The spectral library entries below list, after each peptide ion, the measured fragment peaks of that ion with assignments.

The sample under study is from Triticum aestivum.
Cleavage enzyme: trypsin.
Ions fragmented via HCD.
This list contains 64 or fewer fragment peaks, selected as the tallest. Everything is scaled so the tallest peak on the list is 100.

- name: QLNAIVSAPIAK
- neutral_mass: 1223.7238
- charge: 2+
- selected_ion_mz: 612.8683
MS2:
110.072; 66
120.081; 31
129.066; 10
129.103; 35 = y1-H2O
130.087; 14 = y1-NH3
136.076; 42
143.118; 6
144.081; 6
147.113; 20 = y1
156.077; 9
157.134; 8
171.113; 8
172.116; 8
173.129; 6
175.119; 31
181.097; 7
183.149; 6
185.129; 7
187.088; 6
196.145; 6
197.129; 16
199.181; 80
201.123; 7 = y2-NH3
214.155; 19 = a2
215.139; 8
217.137; 29
218.151; 9 = y2
225.122; 6 = b2-NH3
227.176; 27
242.152; 8 = b2
245.132; 12
254.150; 7
255.147; 6
260.140; 14
268.166; 7
270.109; 8
275.127; 9
288.135; 11
321.701; 11
339.166; 22 = b3-NH3
409.220; 6 = b4-H2O
410.206; 12 = b4-NH3
428.288; 23 = y4
430.166; 6
442.280; 10
536.284; 34
586.362; 11 = y6
625.375; 6
642.395; 80
676.310; 6
681.377; 16
685.427; 23 = y7
708.327; 9
713.433; 33
784.470; 32
794.459; 14
871.503; 55
908.452; 7
938.451; 8
979.484; 14
980.505; 7
982.533; 13
983.589; 7 = y10
1000.544; 100
//
Posterior probability: 0.99

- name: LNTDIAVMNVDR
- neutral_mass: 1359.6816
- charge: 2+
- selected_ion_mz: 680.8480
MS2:
110.072; 35
120.081; 79
129.103; 15
130.087; 6
136.076; 44
147.113; 9
159.092; 10
171.077; 5
173.129; 5
175.119; 42 = y1
177.102; 6
183.113; 20
189.086; 7 = int(TD-CO)
199.072; 6 = int(TD-H2O)
200.140; 10 = a2
201.124; 10
211.108; 18 = b2-NH3
216.098; 18 = int(NT)
217.081; 14 = int(TD)
228.135; 45 = b2
239.114; 9
247.108; 7
265.119; 9
266.162; 9
284.171; 18
288.120; 5
290.147; 5 = y2
311.172; 6 = b3-H2O
313.115; 8 = int(NTD-H2O)
329.184; 7 = b3
330.168; 5 = int(TDI)
331.125; 10 = int(NTD)
385.221; 11
416.222; 6
426.200; 9 = b4-H2O
427.183; 12 = b4-NH3
438.247; 6
444.211; 16 = b4
456.258; 18
503.260; 14 = y4
569.344; 11
598.223; 6
616.239; 5
634.299; 43 = y5
640.381; 17
667.250; 5
685.257; 13
703.266; 10
733.368; 44 = y6
769.424; 8
780.337; 8
798.343; 13
804.405; 100 = y7
816.357; 7
856.455; 12
917.489; 36 = y8
959.539; 5
961.396; 6
1018.424; 11
1032.517; 29 = y9
1036.442; 9
1060.576; 11
1133.562; 37 = y10
1247.622; 8
//
Posterior probability: 0.99

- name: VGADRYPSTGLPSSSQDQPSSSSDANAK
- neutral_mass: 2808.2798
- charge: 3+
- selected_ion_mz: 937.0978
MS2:
122.086; 5
129.103; 11 = a2
147.114; 5 = y1
157.098; 8 = b2
175.120; 11
185.092; 13 = int(PS)
225.777; 13
244.096; 6
252.976; 5
254.114; 12
264.220; 5
323.139; 6
331.120; 6
332.194; 11 = y3
376.180; 9
403.230; 15 = y4
482.221; 12 = y10^2+
487.219; 8
499.260; 6 = b5
545.292; 15
602.245; 18 = int(PSSSQD)
605.284; 8 = y6
619.276; 11
662.332; 13 = b6
663.321; 6
692.317; 10 = y7
730.302; 23
779.366; 13 = y8
846.867; 12 = y17^2+
847.381; 11
866.386; 23 = y9
873.416; 9
945.432; 11 = y10-H2O
946.419; 10 = y10-NH3
963.439; 100 = y10
965.431; 8
1004.476; 26 = b10
1018.490; 6
1074.480; 17 = y22^2+
1089.566; 56 = a11
1091.562; 11
1117.564; 94 = b11
1206.521; 17 = y12
1301.645; 11 = b13
1692.722; 11 = y17
1718.796; 8 = b17
//
Posterior probability: 0.99

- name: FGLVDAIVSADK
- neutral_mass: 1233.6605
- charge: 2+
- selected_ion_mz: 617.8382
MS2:
110.072; 10
120.081; 100 = imm(F)
129.103; 19 = y1-H2O
130.050; 5
130.066; 3
130.087; 9 = y1-NH3
136.076; 11
143.119; 7 = int(GL-CO)
147.077; 7
147.113; 18 = y1
157.135; 3 = int(AI-CO)
159.093; 7
171.113; 7 = int(GL)
173.128; 6
175.119; 10
177.102; 15 = a2
183.150; 4
185.129; 4 = int(AI)
185.165; 22 = int(LV-CO)
187.072; 4 = int(DA)
187.108; 5 = int(VS)
188.104; 4
201.124; 11
205.098; 54 = b2
209.130; 5
212.104; 5
213.161; 9 = int(LV)
215.140; 3
216.099; 3
225.785; 5
229.120; 5
233.165; 3
262.141; 14 = y2
273.160; 10
286.142; 11 = int(VDA)
300.156; 17 = int(DAI)
311.173; 3
318.182; 37 = b3
328.189; 7 = int(LVD)
333.177; 12 = y3
357.178; 4
371.229; 7 = int(AIVS)
373.174; 8 = int(VSAD)
385.212; 4 = int(GLVD)
389.255; 5
399.225; 18 = int(LVDA)
420.210; 48 = y4
422.207; 6
440.215; 3
486.261; 5
519.279; 34 = y5
521.277; 4
539.282; 7
569.330; 4
632.364; 15 = y6
645.371; 3
703.402; 22 = y7
818.429; 64 = y8
872.494; 10
906.532; 4
917.496; 41 = y9
973.570; 4
1030.580; 5 = y10
1087.603; 15 = y11
//
Posterior probability: 0.99

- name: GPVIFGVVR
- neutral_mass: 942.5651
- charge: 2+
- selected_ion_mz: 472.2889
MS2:
110.072; 18
120.081; 77 = imm(F)
127.087; 52 = a2
129.102; 77
130.087; 37
136.076; 39
143.118; 47
144.081; 14
147.113; 68
155.082; 88 = b2
157.135; 12
158.093; 11 = y1-NH3
159.092; 20
169.134; 100
171.113; 20
175.119; 67 = y1
183.150; 13
185.093; 11
197.129; 18
201.124; 24
213.087; 21
213.161; 13
217.137; 72
226.155; 19 = a3
233.166; 16
241.135; 13
245.133; 13
254.150; 33 = b3
258.161; 44
260.198; 73
261.091; 34
265.119; 14
276.168; 16
286.154; 13
288.205; 11
293.113; 34
311.140; 12
343.175; 12
374.689; 11
407.268; 21
416.299; 14
424.151; 42
424.215; 11
424.545; 11
430.278; 29 = y4
440.183; 26
462.222; 20
462.559; 14
466.224; 20
466.560; 11
543.227; 15
556.260; 16
565.271; 14
570.342; 19
571.226; 13
577.346; 67 = y5
602.365; 11
690.432; 70 = y6
699.369; 29
716.447; 22
749.428; 11
789.498; 22 = y7
830.412; 41
846.490; 21
//
Posterior probability: 0.99